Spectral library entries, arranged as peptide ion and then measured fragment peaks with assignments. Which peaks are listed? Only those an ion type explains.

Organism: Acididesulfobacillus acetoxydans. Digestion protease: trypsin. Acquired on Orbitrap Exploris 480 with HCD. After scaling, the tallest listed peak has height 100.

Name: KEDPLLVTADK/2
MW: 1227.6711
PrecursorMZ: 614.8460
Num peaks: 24
101.11 5 a1
129.10 100 y1-H2O
130.09 6 y1-NH3
147.11 14 y1
240.14 14 b2-H2O
258.15 6 b2
262.14 8 y2
333.18 6 y3
355.17 4 b3-H2O
356.15 7 b3-NH3
371.23 6 y7-H2O^2
373.17 28 b3
434.23 19 y4
533.30 11 y5
583.31 4 b5
605.83 6 precursor-H2O^2
606.34 26 precursor-NH3^2
646.38 8 y6
696.40 5 b6
795.47 7 b7
856.52 47 y8
971.55 27 y9
1082.57 8 b10
1100.59 22 y10
Match confidence: 99%

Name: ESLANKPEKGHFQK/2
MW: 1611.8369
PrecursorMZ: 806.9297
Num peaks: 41
129.10 16 y1-H2O
147.12 4 y1
199.07 6 b2-H2O
217.08 8 b2
243.15 12 internal-NK
257.16 7 y2-H2O
258.15 11 y2-NH3
275.17 11 y2
312.16 19 b3-H2O
330.17 12 b3
383.19 8 b4-H2O
401.21 7 b4
422.24 17 y3
497.24 5 b5-H2O
515.25 6 b5
549.80 4 y9^2
559.31 4 y4
598.32 5 y10-NH3^2
606.83 11 y10^2
616.32 13 y5
642.35 12 y11^2
643.33 6 b6
660.84 5 b12-H2O^2
669.85 8 b12^2
698.89 13 y12^2
724.87 8 b13-H2O^2
733.88 28 b13^2
742.40 11 y13^2
744.42 12 y6
797.93 81 precursor-H2O^2
952.50 9 y8-H2O
953.49 9 y8-NH3
970.52 100 y8
997.54 4 b9
1098.62 19 y9
1191.62 11 b11
1195.62 5 y10-NH3
1212.66 18 y10
1283.71 10 y11
1320.66 5 b12-H2O
1338.71 10 b12
Match confidence: 99%

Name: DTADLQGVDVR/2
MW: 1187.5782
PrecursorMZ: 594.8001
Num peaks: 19
101.07 8 Q immonium
175.12 26 y1
189.09 39 a2
199.07 44 b2-H2O
217.08 42 b2
270.11 38 b3-H2O
274.19 78 y2
288.12 14 b3
385.14 13 b4-H2O
389.21 18 y3
403.15 45 b4
516.23 12 b5
545.31 100 y5
655.36 9 y6-H2O
656.34 26 y6-NH3
673.37 76 y6
786.45 57 y7
901.48 61 y8
972.52 46 y9
Match confidence: 99%

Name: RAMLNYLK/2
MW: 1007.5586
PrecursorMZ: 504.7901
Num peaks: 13
104.05 36 M immonium
112.09 8 R-NH3 immonium
129.10 86 y1-H2O
130.09 29 y1-NH3
136.08 100 Y immonium
147.11 46 y1
260.20 14 y2
472.27 11 b4
586.32 95 b5
721.38 34 a6
749.38 72 b6
834.47 34 a7
862.47 32 b7
Match confidence: 95%